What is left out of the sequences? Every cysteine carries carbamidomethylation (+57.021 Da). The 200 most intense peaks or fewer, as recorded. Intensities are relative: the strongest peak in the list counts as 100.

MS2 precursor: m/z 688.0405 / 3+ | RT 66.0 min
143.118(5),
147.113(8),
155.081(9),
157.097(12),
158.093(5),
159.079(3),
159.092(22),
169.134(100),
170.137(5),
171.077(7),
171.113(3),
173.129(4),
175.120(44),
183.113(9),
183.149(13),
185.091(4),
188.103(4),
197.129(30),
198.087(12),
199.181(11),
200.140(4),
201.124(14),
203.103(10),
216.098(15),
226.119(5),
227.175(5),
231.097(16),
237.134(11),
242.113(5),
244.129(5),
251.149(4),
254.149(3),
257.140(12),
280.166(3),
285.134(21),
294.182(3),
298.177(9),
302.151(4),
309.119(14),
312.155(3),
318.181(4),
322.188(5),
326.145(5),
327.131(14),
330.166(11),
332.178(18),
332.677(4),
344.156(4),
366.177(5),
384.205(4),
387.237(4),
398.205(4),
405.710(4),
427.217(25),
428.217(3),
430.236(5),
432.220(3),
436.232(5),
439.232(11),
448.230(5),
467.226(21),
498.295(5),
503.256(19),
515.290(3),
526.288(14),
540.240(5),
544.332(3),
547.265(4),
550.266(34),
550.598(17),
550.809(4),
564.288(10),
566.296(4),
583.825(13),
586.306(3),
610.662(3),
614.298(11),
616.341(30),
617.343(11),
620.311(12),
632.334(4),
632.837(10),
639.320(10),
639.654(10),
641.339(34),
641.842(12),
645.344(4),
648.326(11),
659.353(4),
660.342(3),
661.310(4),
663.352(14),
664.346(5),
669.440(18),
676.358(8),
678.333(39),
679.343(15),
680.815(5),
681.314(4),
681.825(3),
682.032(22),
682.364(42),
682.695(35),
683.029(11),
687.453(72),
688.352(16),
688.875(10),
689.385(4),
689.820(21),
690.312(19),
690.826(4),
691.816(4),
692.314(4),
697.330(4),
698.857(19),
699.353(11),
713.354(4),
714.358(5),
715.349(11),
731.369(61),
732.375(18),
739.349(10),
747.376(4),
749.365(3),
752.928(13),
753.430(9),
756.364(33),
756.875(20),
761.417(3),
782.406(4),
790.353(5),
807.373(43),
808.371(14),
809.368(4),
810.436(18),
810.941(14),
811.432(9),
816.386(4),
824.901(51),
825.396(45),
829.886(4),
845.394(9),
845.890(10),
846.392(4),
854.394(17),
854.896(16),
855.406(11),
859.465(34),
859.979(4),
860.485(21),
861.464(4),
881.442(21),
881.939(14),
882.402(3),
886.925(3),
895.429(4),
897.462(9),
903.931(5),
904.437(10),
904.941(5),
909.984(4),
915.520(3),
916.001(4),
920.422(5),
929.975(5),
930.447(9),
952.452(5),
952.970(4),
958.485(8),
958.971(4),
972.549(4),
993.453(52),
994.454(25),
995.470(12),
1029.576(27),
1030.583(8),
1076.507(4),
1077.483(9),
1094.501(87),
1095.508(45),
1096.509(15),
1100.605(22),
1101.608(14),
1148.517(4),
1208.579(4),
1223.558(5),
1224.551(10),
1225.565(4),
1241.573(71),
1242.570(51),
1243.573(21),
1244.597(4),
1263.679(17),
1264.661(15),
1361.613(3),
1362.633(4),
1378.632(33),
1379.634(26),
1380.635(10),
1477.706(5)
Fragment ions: y1 +R at 175.120, y3 +QE at 432.220, y4 +A at 503.256, y5 +L at 616.341, y6 +D at 731.369, y7 +K at 859.465, y7 2+ at 430.236, y8 +L at 972.549, y9 +G at 1029.576, y9 2+ at 515.290, y10 +A at 1100.605, y10 2+ at 550.809, y11 +Y at 1263.679, y11 2+ at 632.334, y13 2+ +KL at 752.928, y14 2+ +D at 810.436, y15 2+ +V at 859.979, b2 +QS at 216.098, b3 +Q at 344.156, y1-NH3 at 158.093, y6-H2O at 713.354, b2-H2O at 198.087, b3-H2O at 326.145, b3-NH3 at 327.131, b5-H2O at 540.240, b7-NH3 at 782.406, a2 at 188.103, prec-H2O 3+ at 682.032, prec-NH3 3+ at 682.364, int. DLAQ at 428.217, y5 isotope at 617.343, prec-NH3 3+ isotope at 682.695, prec-NH3 3+ 2nd isotope at 683.029, y6 isotope at 732.375, y13 2+ isotope at 753.430, y14 2+ isotope at 810.941, y9 isotope at 1030.583, y10 isotope at 1101.608
Proposed sequence: QSQVDKLYAGLKDLAQER
Est. probability: 90%
Explained intensity: 22% | Cleavages seen: 14 of 17 | Residues the ladder does not order: Q1-S2, K6-L7, Q16-E17
Probably co-isolated: GVPVTEVHFTWENQNFR/3 at m/z 687.34, with b2 at 157.097, b3 at 254.149, y2 at 322.188, y3 at 436.232, y4 at 564.288, y5 at 678.333, y6 at 807.373, y7 at 993.453, y8 at 1094.501, y9 at 1241.573, y10 at 1378.632, y11 at 1477.706

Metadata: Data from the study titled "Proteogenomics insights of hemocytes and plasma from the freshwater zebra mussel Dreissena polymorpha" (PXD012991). The specimen is from Dreissena polymorpha. The proteins were cleaved with trypsin. The instrument was Q Exactive.